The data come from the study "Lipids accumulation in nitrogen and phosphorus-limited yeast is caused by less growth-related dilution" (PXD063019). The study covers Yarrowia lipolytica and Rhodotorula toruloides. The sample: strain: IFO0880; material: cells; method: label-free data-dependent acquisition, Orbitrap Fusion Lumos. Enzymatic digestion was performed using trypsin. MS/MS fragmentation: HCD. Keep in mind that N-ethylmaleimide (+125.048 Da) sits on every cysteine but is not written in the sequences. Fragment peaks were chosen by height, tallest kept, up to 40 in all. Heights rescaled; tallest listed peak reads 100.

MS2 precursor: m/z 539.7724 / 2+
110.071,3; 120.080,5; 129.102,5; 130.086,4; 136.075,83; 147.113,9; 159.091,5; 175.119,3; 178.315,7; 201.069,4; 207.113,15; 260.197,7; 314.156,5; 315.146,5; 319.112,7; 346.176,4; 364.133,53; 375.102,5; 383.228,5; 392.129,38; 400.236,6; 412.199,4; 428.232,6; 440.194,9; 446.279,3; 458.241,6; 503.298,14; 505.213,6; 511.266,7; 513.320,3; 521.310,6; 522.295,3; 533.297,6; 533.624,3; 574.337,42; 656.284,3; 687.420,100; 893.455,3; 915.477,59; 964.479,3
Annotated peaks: 147.113 [y1 +K], 260.197 [y2 +I], 446.279 [y3 +W], 503.298 [y4 +G], 574.337 [y5 +A], 687.420 [y6 +L], 915.477 [y7 +C], 458.241 [y7²⁺], 392.129 [b2 +YC], 505.213 [b3 +L], 129.102 [y1-H2O], 130.086 [y1-NH3], 364.133 [a2], 315.146 [AGW internal], 428.232 [LAGW internal], 136.075 [Y immonium], 159.091 [W immonium]
Best match: YCLAGWIK
Match confidence: near certain, 99%
PTMs: only the fixed ones | Chemical formula: C52H75N11O12S | Monoisotopic mass: 1077.5317 Da | Error: -1.4 ppm | Bonds covered: 7 of 7